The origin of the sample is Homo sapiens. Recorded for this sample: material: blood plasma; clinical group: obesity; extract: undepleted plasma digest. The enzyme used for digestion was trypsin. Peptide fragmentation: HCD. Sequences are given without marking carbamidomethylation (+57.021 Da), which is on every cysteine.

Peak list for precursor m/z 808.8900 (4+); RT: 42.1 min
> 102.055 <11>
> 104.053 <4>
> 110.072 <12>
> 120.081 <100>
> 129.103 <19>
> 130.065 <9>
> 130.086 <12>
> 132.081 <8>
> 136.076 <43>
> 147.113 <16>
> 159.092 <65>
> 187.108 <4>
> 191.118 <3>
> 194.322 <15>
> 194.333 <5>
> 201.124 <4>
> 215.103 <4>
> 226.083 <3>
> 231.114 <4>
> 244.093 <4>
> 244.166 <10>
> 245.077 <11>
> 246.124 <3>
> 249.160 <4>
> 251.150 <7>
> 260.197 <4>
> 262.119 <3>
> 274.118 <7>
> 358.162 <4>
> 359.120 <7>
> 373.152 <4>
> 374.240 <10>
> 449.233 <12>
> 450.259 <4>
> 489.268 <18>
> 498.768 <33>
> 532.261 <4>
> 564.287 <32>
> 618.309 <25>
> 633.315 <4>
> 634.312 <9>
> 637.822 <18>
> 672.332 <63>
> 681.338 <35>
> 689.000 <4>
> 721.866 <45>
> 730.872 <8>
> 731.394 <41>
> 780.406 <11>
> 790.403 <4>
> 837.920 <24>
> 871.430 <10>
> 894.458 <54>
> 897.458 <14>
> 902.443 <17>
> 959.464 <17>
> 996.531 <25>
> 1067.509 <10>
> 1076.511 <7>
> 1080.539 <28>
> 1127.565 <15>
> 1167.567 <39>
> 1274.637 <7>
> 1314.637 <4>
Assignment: HIDREFVVMFSVVDENFSWYLEDNIK selected as M+1 [fairly high]
Calculated monoisotopic mass: 3230.5383 Da
Intensity explained: 91%
Protein match: Ceruloplasmin (CP, P00450)
Location: 212-237
Taxon: Homo sapiens
Precursor neutral mass: 3231.531 Da (M+1 peak)
Order not shown by the fragments: H1-I2, D3-V7
Identified fragments: imm(E) = 102.06, imm(M) = 104.05, imm(H) = 110.07, imm(F) = 120.08, y1-H2O = 129.10, y1-NH3 = 130.09, imm(Y) = 136.08, y1 = 147.11, imm(W) = 159.09, internal SV = 187.11, internal VD = 215.10, internal EN-H2O = 226.08, internal EN = 244.09, internal DE = 245.08, internal SW-CO = 246.12, b2 = 251.15, y2 = 260.20, internal NF = 262.12, internal SW = 274.12, internal LED = 358.16, internal DEN = 359.12, y3 = 374.24, b7 2+ = 449.23, y4 = 489.27, b8 2+ = 498.77, y8-NH3 2+ = 532.26, b9 2+ = 564.29, y5 = 618.31, b5-H2O = 633.32, b10 2+ = 637.82, b11-H2O 2+ = 672.33, b11 2+ = 681.34, b17 3+ = 689.00, b12-H2O 2+ = 721.87, b12 2+ = 730.87, y6 = 731.39, b13 2+ = 780.41, b14 2+ = 837.92, y7 = 894.46, b7 = 897.46, b15 2+ = 902.44, b16 2+ = 959.46, b8 = 996.53, b18-H2O 2+ = 1067.51, b18 2+ = 1076.51, y8 = 1080.54, b9 = 1127.57, y9 = 1167.57, b10 = 1274.64, y10 = 1314.64